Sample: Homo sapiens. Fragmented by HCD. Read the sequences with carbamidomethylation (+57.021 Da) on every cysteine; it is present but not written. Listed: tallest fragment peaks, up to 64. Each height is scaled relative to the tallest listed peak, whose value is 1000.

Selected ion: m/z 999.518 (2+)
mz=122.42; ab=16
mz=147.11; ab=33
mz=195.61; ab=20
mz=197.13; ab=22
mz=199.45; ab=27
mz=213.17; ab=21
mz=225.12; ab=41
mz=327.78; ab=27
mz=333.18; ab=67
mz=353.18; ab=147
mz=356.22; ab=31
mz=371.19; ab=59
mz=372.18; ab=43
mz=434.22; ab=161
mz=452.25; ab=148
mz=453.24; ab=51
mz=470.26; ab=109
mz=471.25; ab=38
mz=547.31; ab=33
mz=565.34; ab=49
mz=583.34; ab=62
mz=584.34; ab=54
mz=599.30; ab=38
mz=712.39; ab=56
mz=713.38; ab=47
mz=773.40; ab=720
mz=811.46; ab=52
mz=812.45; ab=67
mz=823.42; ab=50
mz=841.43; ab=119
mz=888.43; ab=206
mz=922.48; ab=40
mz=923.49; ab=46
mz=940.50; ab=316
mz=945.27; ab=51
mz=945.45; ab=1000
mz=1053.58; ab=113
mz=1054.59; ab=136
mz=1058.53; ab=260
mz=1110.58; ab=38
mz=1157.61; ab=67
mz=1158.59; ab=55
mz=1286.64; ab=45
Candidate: ELQVLEEVLGDPELTGEK
Estimated probability: 99%
Alternative assignments: n/a
Mods: none | Elemental formula: C87H144N20O33 | Theoretical neutral mass: 1997.0205 Da | Protein's organism: Homo sapiens | Residues whose order the peaks leave open: E1-Q3, P12-E13, G16-E17
Fragment matches:
mz=122.42; ab=16; annotation=?
mz=147.11; ab=33; annotation=y1
mz=195.61; ab=20; annotation=?
mz=197.13; ab=22; annotation=?
mz=199.45; ab=27; annotation=?
mz=213.17; ab=21; annotation=?
mz=225.12; ab=41; annotation=b2-H2O
mz=327.78; ab=27; annotation=?
mz=333.18; ab=67; annotation=y3
mz=353.18; ab=147; annotation=b3-H2O
mz=356.22; ab=31; annotation=?
mz=371.19; ab=59; annotation=b3
mz=372.18; ab=43; annotation=int(LEE)
mz=434.22; ab=161; annotation=y4
mz=452.25; ab=148; annotation=b4-H2O
mz=453.24; ab=51; annotation=b4-NH3
mz=470.26; ab=109; annotation=b4
mz=471.25; ab=38; annotation=?
mz=547.31; ab=33; annotation=y5
mz=565.34; ab=49; annotation=b5-H2O
mz=583.34; ab=62; annotation=b5
mz=584.34; ab=54; annotation=?
mz=599.30; ab=38; annotation=?
mz=712.39; ab=56; annotation=b6
mz=713.38; ab=47; annotation=?
mz=773.40; ab=720; annotation=y7
mz=811.46; ab=52; annotation=?
mz=812.45; ab=67; annotation=?
mz=823.42; ab=50; annotation=b7-H2O
mz=841.43; ab=119; annotation=b7
mz=888.43; ab=206; annotation=y8
mz=922.48; ab=40; annotation=b8-H2O
mz=923.49; ab=46; annotation=?
mz=940.50; ab=316; annotation=b8
mz=945.27; ab=51; annotation=?
mz=945.45; ab=1000; annotation=y9
mz=1053.58; ab=113; annotation=b9
mz=1054.59; ab=136; annotation=b9 isotope
mz=1058.53; ab=260; annotation=y10
mz=1110.58; ab=38; annotation=b10
mz=1157.61; ab=67; annotation=y11
mz=1158.59; ab=55; annotation=?
mz=1286.64; ab=45; annotation=y12